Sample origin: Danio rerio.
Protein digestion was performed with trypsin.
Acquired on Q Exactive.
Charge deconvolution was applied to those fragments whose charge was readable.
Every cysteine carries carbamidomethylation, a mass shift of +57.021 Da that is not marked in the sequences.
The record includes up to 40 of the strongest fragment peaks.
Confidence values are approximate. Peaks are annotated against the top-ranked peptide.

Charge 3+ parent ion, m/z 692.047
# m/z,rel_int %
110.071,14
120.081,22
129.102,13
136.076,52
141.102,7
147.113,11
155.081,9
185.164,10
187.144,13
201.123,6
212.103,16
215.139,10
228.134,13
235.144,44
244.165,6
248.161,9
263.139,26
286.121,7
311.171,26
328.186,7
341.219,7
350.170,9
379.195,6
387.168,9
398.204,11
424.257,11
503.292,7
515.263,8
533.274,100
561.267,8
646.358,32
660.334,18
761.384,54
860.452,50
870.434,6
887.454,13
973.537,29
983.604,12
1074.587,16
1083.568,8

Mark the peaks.
y5 = 533.274, y7 = 761.384, imm Y = 136.076, y8 = 860.452, a2 = 235.144, y6 = 646.358, y9 = 973.537, b2 = 263.139, internal PNV = 311.171, b6 = 660.334, y10 = 1074.587, internal PN = 212.103, internal LT-CO = 187.144, y1-H2O = 129.102, b8 = 887.454, internal LN = 228.134, internal PNVL = 424.257, y1 = 147.113, internal SPNV = 398.204, internal LT = 215.139, y2 = 248.161, b3 = 350.170, internal PG = 155.081, internal PGMT = 387.168, b5 = 561.267, y5-H2O = 515.263, internal LVD = 328.186, internal LNL = 341.219, internal PGM = 286.121, y3 = 379.195, b8-NH3 = 870.434

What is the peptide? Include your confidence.
VYSPNVLNLTLVDLPGMTK 99%

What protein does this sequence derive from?
Dynamin-2 (dnm1b, A0A8M2BCV1), residues 124 to 142; it is shared, with other genes numbering 1.

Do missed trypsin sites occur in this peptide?
None.